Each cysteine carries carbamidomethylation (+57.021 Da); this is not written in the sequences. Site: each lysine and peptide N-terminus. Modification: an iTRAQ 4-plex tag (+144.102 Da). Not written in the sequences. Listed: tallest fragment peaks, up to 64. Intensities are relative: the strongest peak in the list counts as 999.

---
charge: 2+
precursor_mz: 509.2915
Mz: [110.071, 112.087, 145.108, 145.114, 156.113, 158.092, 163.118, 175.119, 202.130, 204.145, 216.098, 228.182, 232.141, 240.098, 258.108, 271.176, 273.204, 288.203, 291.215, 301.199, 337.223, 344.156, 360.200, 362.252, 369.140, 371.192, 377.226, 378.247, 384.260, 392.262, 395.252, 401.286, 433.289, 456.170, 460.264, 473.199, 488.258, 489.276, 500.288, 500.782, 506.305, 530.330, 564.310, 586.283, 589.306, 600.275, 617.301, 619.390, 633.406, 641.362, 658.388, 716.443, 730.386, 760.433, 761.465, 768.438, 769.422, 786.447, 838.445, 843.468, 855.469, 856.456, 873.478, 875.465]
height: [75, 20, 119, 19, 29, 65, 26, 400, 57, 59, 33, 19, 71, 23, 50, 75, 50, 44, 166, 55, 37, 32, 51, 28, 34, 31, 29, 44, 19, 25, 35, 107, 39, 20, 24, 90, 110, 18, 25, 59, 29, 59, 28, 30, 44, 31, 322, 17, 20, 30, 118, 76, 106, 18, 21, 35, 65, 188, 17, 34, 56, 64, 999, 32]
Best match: SQQEILR (prob. 99%)
PTMs: only the fixed ones
Elemental formula: C40[13C]3H76N13[15N]O14
Monoisotopic mass: 1016.5736 Da
Matched intensity: 50%
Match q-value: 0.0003
Precursor neutral mass: 1016.568 Da
Residues whose order the peaks leave open: none
Explained peaks:
175.119,y1
288.203,y2
401.286,y3
530.330,y4
658.388,y5
786.447,y6
232.141,b1
360.200,b2
488.258,b3
617.301,b4
730.386,b5
843.468,b6
158.092,y1-NH3
271.176,y2-NH3
384.260,y3-NH3
641.362,y5-NH3
768.438,y6-H2O
769.422,y6-NH3
600.275,b4-NH3
204.145,a1
460.264,a3
589.306,a4
500.288,precursor-H2O 2+
500.782,precursor-NH3 2+
240.098,int QE-H2O
258.108,int QE
371.192,int QEI
112.087,imm. R-NH3
145.108,whole tag

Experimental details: The biological material was derived from Mus musculus. The sample: material: sperm; itraq mix: Cmtm4 knockout and wild type. The digest was prepared with trypsin. MS instrument: Q Exactive.